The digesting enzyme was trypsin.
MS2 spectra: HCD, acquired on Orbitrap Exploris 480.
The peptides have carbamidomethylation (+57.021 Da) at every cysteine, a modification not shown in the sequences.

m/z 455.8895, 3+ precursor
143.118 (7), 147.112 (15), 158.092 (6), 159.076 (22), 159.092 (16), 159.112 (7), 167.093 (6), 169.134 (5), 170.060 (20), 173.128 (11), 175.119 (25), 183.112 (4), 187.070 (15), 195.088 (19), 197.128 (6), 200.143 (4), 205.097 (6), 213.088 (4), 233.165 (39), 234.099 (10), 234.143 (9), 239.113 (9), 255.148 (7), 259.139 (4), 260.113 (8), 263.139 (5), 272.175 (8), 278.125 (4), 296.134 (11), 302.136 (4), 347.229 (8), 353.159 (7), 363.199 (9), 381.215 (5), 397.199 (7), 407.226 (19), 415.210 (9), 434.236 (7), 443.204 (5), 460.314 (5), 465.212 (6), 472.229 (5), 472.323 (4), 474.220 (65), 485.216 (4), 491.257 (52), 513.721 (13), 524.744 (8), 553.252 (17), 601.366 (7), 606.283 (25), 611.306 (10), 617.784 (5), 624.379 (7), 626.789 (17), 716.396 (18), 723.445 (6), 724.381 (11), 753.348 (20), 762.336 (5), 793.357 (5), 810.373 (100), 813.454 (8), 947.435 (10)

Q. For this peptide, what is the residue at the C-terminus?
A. R (arginine).

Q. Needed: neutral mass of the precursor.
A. 1364.647 Da. Working: subtract the proton mass 1.00728 from the m/z, then multiply by 3.

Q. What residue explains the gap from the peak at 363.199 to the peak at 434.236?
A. The residue matching the gap of 71.037 is alanine (A), residue mass 71.037.

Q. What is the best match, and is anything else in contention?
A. LFGTHGFDGASTR 99%

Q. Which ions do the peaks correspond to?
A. 175.119 y1, 363.199 y3, 434.236 y4, 491.257 y5, 606.283 y6, 753.348 y7, 810.373 y8, 947.435 y9, 474.220 y9 2+, 524.744 y10 2+, 553.252 y11 2+, 626.789 y12 2+, 158.092 y1-NH3, 259.139 y2-NH3, 465.212 y9-H2O 2+, 617.784 y12-H2O 2+, 233.165 a2, 159.076 int GT, 167.093 int HG-CO, 195.088 int HG, 205.097 int FG, 239.113 int TH, 278.125 int GTH-H2O, 296.134 int GTH, 353.159 int GTHG, 443.204 int FGTH

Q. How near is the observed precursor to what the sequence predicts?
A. The calculated value is m/z 455.8897, and the resulting error is -0.5 ppm.

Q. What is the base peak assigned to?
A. The peak at m/z 810.373 comes from y8, that is, the last 8 residues (GFDGASTR), charge 1+.

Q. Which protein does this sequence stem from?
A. Transcriptional regulator, TetR family (Rmet_5593, Q1LBM4), residues 29 to 41.

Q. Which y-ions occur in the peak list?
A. y1, y3, y4, y5, y6, y7, y8, y9, y10, y11 and y12.